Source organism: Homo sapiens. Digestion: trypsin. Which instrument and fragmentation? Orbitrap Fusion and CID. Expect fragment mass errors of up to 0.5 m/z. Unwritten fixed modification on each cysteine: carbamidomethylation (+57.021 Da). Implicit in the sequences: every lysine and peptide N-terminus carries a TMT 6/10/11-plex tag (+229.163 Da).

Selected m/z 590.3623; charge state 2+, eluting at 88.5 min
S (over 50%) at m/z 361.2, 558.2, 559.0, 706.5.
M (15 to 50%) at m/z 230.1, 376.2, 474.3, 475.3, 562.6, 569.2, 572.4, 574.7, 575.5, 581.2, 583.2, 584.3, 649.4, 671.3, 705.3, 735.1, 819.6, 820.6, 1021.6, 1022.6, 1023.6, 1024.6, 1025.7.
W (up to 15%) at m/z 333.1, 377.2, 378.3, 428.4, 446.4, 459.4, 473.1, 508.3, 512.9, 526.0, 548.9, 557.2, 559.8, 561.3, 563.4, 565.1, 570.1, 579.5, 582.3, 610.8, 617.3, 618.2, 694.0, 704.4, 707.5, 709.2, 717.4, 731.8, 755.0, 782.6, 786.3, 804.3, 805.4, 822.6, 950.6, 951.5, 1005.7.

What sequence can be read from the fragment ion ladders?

The neutral mass of the precursor (m/z 590.3623, 2+) is 1178.710 Da.

y ladder as read from the C-terminus, with water plus a proton (19.018) as the base:
y1 376.2: +357.2 = K(+229.16)
y2 475.3: +99.1 = V
y4 649.4: +174.1 = maybe S + S
y5 706.5: +57.1 = G
y6 819.6: +113.1 = L/I
How far from the last y ion to MH+? 360.1 = M with the terminal +229.16

Series: b; read from: N-terminus; start: a proton (1.007):
b1 361.2: +360.2 = M with the terminal +229.16
b2 474.3: +113.1 = L/I
b4 618.2: +143.9 = a gap (could be G + S, in either order)
b5 705.3: +87.1 = S
What is left from the last b ion to MH+ less water: 456.4 = a gap (could be K(+229.16) + V, in either order)

The complement of y 649.4 lies 86.9 from b 618.2: S

Assigned peptide MLGSSVK, theoretical mass 1178.710 Da. Telling L from I takes more than these masses.

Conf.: 99%
Marked peaks: a1 at 333.1 | b1 at 361.2 | y1 at 376.2 | y1 isotope at 377.2 | a2 at 446.4 | b2 at 474.3 | y2 at 475.3 | p-H2O++ at 581.2 | b4 at 618.2 | y4 at 649.4 | b5 at 705.3 | y5 at 706.5 | y5 isotope at 707.5 | y6 at 819.6